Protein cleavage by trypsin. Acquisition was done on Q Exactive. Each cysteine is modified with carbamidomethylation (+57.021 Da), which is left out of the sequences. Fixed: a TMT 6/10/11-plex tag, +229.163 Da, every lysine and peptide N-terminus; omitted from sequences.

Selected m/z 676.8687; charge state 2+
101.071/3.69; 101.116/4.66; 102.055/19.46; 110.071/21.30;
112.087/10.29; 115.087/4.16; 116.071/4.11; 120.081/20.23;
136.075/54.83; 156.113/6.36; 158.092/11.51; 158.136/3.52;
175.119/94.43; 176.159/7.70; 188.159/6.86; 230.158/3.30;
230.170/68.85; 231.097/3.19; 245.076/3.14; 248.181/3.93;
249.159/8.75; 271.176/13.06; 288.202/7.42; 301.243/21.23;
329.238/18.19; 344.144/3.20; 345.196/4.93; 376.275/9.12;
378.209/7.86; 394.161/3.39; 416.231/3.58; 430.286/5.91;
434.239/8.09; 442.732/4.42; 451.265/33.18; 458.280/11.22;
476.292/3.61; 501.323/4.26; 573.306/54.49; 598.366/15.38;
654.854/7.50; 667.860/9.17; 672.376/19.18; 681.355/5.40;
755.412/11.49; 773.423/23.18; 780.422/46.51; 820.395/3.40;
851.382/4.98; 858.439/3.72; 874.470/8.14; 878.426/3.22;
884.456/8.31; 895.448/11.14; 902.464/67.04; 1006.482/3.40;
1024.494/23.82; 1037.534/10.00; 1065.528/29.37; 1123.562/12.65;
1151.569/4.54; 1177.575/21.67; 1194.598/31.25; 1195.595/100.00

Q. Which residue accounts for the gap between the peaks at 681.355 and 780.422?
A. Observed 99.067, residue mass 99.068, matched to valine (V).

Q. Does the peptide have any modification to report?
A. None to report.

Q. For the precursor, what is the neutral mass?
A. Subtract 1.00728 from the m/z and multiply the result by 2: 1351.723 Da.

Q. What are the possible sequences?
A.
1. VEDVTEYIR (near certain, 99%)

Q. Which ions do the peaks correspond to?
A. immonium E = 102.055, immonium R-NH3 = 112.087, immonium Y = 136.075, y1-NH3 = 158.092, y1 = 175.119, tag ion = 230.170, internal-TE = 231.097, internal-ED = 245.076, y2-NH3 = 271.176, y2 = 288.202, a1 = 301.243, b1 = 329.238, internal-EDV = 344.144, internal-TEY = 394.161, a2 = 430.286, y3-NH3 = 434.239, y3 = 451.265, b2 = 458.280, b3 = 573.306, prec-H2O++ = 667.860, b4 = 672.376, y5 = 681.355, b5-H2O = 755.412, b5 = 773.423, y6 = 780.422, a6 = 874.470, y7-NH3 = 878.426, b6-H2O = 884.456, y7 = 895.448, b6 = 902.464, y8-H2O = 1006.482, y8 = 1024.494, a7 = 1037.534, b7 = 1065.528

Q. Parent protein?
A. Selenoprotein O (NEMVEDRAFT_v1g81963, A7RHL6), residues 426 to 434.